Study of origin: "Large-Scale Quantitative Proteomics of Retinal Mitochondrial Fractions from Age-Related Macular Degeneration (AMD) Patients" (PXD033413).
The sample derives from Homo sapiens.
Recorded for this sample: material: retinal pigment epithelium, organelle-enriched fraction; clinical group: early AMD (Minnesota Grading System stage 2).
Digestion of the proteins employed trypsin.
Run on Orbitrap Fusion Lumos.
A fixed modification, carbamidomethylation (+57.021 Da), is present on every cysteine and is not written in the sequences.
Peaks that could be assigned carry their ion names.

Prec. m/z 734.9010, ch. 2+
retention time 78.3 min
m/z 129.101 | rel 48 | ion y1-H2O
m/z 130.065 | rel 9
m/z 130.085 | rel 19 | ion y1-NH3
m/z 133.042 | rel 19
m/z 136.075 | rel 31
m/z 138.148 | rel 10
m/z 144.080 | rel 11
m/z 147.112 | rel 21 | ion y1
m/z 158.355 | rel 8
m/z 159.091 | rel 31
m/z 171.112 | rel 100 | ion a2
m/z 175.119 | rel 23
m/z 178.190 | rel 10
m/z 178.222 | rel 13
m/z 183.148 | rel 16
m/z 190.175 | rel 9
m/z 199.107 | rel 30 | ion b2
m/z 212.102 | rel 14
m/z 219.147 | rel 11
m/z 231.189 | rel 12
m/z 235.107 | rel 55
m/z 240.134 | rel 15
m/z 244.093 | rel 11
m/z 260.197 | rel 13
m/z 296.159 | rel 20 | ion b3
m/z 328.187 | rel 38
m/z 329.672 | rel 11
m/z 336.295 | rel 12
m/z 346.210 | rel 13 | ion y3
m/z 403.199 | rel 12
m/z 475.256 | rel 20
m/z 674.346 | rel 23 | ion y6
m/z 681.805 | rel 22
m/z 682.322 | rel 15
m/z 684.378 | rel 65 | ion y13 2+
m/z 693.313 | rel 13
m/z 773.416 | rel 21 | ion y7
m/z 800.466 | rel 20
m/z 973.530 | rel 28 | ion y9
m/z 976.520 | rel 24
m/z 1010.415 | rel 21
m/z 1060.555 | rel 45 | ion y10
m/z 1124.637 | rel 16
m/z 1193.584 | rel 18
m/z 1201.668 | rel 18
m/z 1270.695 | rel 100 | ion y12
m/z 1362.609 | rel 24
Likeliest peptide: TPPLSSLVEQAAQK, 99%
Monoisotopic mass: 1467.7933 Da
Backbone bonds with an ion: 9 of 13
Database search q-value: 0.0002
Protein match: Zinc finger FYVE domain-containing protein 26 (ZFYVE26, Q68DK2)
Position in protein: 1105-1118
Precursor neutral mass: 1467.787 Da